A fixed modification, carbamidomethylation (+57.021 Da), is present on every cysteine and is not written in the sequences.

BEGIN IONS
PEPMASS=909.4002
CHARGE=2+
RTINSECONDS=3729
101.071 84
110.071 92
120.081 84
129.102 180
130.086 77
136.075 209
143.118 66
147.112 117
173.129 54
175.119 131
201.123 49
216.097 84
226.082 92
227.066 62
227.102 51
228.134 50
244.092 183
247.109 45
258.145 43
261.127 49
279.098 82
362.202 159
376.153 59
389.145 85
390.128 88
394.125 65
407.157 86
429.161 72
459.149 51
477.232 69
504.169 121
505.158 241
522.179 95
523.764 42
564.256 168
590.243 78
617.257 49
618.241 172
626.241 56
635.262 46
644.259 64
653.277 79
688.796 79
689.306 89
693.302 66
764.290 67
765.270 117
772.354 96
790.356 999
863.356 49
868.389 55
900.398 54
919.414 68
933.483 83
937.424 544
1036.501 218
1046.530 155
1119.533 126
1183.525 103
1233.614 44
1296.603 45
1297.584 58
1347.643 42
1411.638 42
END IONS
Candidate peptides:
1. QDYDLM[+15.9949]VFPESDSQK: near certain, 99%
Molecular formula: C78H116N18O30S
Theoretical neutral mass: 1816.7825 Da
Matched intensity: 80%
Protein match: Phosphatidylinositol 4-phosphate 3-kinase C2 domain-containing subunit alpha (PIK3C2A, O00443)
Taxon: Homo sapiens
Residues whose order the peaks leave open: Q1-D2, S13-Q14
Assignments: 790.356 = y7 | 937.424 = y8 | 505.158 = b4-NH3 | 1036.501 = y9 | 136.075 = imm Y | 244.092 = b2 | 129.102 = y1-H2O | 618.241 = b5-NH3 | 564.256 = y5 | 362.202 = y3 | 1119.533 = y10-CH4SO | 504.169 = b4-H2O | 765.270 = b6-NH3 | 147.112 = y1 | 1183.525 = y10 | 772.354 = y7-H2O | 522.179 = b4 | 226.082 = b2-H2O | 390.128 = b3-NH3 | 407.157 = b3 | 389.145 = b3-H2O | 101.071 = a1 | 120.081 = imm F | 216.097 = a2 | 279.098 = internal-DY | 130.086 = y1-NH3 | 429.161 = internal-PESD | 477.232 = y4 | 919.414 = y8-H2O | 764.290 = b6-H2O | 693.302 = y6 | 394.125 = internal-DYD | 227.066 = b2-NH3 | 376.153 = internal-DLM[+15.9949] | 900.398 = precursor-H2O^2+ | 227.102 = internal-PE | 261.127 = internal-LM[+15.9949] | 617.257 = b5-H2O | 863.356 = b7-H2O | 635.262 = b5 | 1296.603 = y11 | 247.109 = internal-M[+15.9949]V | 258.145 = y2-NH3 | 1411.638 = y12 | 1347.643 = y12-CH4SO

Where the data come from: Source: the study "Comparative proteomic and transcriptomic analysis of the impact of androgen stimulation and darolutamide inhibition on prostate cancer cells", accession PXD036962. Sample source (organism): Homo sapiens. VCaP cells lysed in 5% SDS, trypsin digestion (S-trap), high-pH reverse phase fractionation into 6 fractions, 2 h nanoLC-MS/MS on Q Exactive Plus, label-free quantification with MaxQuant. The proteins were cleaved with trypsin. Measured on Q Exactive Plus (HCD).